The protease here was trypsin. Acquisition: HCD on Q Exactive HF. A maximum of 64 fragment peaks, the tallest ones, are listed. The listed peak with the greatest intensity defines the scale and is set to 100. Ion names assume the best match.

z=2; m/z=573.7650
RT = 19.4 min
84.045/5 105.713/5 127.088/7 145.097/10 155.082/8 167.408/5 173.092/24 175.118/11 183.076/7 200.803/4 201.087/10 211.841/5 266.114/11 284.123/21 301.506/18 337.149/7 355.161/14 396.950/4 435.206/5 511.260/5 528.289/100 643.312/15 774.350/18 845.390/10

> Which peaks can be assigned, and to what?
175.118 = y1; 528.289 = y4; 643.312 = y5; 774.350 = y6; 845.390 = y7; 201.087 = b2; 511.260 = y4-NH3; 183.076 = b2-H2O; 284.123 = b3-H2O; 355.161 = b4-H2O; 173.092 = a2; 84.045 = E-H2O immonium

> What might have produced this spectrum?
1. EATAMDPQQR | very high, 99%